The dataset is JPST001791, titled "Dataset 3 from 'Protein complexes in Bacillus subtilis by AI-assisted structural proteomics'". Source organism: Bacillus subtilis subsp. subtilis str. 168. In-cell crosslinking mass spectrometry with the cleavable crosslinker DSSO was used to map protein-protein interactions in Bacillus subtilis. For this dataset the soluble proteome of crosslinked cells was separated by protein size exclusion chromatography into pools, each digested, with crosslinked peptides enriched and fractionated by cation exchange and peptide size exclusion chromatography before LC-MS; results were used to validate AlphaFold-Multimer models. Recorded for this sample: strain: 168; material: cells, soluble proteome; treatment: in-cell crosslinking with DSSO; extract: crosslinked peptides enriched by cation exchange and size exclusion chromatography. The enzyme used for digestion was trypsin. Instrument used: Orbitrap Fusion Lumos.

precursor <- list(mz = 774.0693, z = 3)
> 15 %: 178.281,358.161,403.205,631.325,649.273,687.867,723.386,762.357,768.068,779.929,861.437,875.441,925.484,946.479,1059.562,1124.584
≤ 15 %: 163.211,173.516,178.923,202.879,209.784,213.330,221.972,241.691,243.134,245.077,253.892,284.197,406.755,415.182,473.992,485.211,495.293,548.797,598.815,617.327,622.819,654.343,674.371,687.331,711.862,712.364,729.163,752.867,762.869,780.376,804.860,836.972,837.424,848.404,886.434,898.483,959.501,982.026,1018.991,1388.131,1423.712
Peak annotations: 403.205 [y4] | 649.273 [y6 +MD] | 762.357 [y7 +I] | 875.441 [y8 +I] | 946.479 [y9 +A] | 1059.562 [y10 +I] | 598.815 [y11^2 +H] | 711.862 [y13^2 +PE] | 861.437 [y16^2 +GEI] | 925.484 [y17^2 +K] | 982.026 [y18^2 +L] | 245.077 [b2 +ED] | 358.161 [b3 +I] | 898.483 [b8] | 1124.584 [b10 +PE] | 631.325 [b11^2 +H] | 687.867 [b12^2 +I] | 723.386 [b13^2 +A] | 779.929 [b14^2 +I] | 959.501 [b17^2 +IMD] | 768.068 [precursor-H2O^3] | 243.134 [int. EI]
Best candidate: EDILKGEIPEHIAIIMDGNGR
Estimated confidence: 99%
Mods: none | Theoretical neutral mass: 2319.1893 Da | Explained intensity: 60% | Backbone bonds with an ion: 12 of 20 | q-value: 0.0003 | From protein: Isoprenyl transferase (uppS, O31751) | Location: 24-44 | Observed mass: 2319.186 Da